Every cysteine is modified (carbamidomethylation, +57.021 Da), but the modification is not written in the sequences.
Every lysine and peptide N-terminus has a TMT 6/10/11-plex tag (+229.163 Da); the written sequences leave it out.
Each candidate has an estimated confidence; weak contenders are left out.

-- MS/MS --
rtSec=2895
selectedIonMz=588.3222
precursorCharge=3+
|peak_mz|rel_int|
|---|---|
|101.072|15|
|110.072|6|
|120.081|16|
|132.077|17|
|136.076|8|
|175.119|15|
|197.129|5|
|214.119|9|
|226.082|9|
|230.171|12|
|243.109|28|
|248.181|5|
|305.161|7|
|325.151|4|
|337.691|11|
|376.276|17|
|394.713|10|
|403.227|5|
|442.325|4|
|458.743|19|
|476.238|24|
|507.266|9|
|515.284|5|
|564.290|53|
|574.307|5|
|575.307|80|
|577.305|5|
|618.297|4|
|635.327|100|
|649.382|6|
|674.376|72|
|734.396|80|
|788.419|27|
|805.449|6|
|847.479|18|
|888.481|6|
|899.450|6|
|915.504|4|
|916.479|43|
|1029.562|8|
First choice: MDVVNQLVAGGQFR
Confidence: 99%
Competing matches: none found
Molecular formula: C74[13C]4H128N21[15N]O22S | Calculated monoisotopic mass: 1761.9399 Da | Precursor error: +2.8 ppm | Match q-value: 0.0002 | Neutral mass: 1761.945 Da | Stretches of unproven order: M1-D2, G11-F13
Marked peaks: {"175.12": "y1", "507.27": "y4", "564.29": "y5", "635.33": "y6", "734.40": "y7", "847.48": "y8", "476.24": "b2", "575.31": "b3", "674.38": "b4", "788.42": "b5", "916.48": "b6", "1029.56": "b7", "305.16": "y2-NH3", "618.30": "y6-NH3", "899.45": "b6-NH3", "888.48": "a6", "214.12": "internal-VN", "243.11": "internal-NQ", "101.07": "Imm-Q", "120.08": "Imm-F", "230.17": "intact tag"}

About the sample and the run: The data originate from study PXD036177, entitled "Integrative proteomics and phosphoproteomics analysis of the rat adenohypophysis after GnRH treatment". Derived from Rattus norvegicus. Sample conditions: material: adenohypophysis; multiplexed conditions: negative control and GnRH (gonadorelin) treated. Proteins were subjected to digestion with trypsin. These are HCD spectra acquired on Q Exactive HF.